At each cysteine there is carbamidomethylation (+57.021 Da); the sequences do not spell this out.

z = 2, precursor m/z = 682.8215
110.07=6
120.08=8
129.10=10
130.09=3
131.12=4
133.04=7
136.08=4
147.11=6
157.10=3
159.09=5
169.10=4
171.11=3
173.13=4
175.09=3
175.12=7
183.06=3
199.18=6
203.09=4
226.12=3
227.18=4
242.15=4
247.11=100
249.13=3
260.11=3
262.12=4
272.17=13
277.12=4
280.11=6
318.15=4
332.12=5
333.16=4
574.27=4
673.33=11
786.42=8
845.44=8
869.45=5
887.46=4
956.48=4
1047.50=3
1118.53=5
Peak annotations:
m/z 247.11: y2+
m/z 318.15: y3+
m/z 574.27: b5+
m/z 673.33: b6+
m/z 786.42: b7+
m/z 887.46: b8+
m/z 1047.50: b9+
m/z 1118.53: b10+
m/z 169.10: b2-NH3+
m/z 869.45: b8-H2O+
m/z 260.11: VC internal
m/z 133.04: imm(C(cam))
Candidates:
1. KGEVCVLTCAPM (confidence 99%)
Mods: only the fixed ones
Precursor mass error: -1.0 ppm
Organism: Spodoptera frugiperda
Neutral mass: 1363.628 Da
Order not shown by the fragments: K1-C5, P11-M12

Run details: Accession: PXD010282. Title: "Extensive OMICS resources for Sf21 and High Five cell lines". Species listed for the study: Spodoptera frugiperda and Trichoplusia ni. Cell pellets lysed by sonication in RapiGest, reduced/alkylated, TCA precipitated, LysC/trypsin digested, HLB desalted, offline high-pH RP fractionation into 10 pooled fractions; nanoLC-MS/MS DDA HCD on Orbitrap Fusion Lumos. Proteins were cut into peptides with trypsin. Processing: isotope clusters collapsed and converted to charge 1; other peaks left as measured.